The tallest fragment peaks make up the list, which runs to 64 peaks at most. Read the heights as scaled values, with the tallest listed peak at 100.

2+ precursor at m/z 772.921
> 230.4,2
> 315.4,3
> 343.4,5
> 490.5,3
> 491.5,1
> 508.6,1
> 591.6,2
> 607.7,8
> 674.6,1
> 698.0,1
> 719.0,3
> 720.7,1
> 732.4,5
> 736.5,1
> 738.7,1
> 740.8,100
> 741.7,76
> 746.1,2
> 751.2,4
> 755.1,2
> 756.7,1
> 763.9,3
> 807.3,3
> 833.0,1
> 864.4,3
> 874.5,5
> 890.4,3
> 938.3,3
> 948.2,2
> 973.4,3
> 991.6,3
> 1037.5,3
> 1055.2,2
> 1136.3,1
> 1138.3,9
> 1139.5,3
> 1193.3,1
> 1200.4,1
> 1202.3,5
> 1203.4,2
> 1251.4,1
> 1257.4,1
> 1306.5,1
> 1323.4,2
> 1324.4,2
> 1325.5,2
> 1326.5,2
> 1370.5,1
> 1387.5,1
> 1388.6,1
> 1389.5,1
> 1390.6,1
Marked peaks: 343.4 -> b1 +(tmt)-I, 490.5 -> b2 +F, 591.6 -> b3 +T, 938.3 -> b6 +M(ox)AE, 315.4 -> a1, 763.9 -> precursor-H2O²⁺
Peptide: (tmt)-IFTM(ox)AEVYGIR
Match probability: 90%
Molecular formula: C68[13C]4H114N15[15N]O19S
Calculated monoisotopic mass: 1543.8271 Da
Bonds covered: 4 of 10
Taxon: Homo sapiens

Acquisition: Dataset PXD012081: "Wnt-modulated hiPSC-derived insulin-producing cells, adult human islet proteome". The sample comes from Homo sapiens. Experimental condition: run type: fraction series; material: hiPSC-derived pancreatic endocrine cells and adult pancreatic islets (mixed in TMT pool); extract: basic pH reversed-phase peptide fraction. Digestion of the proteins employed trypsin. MS/MS on Orbitrap Fusion, fragmentation by CID. Fragment m/z values are accurate only to about 0.5.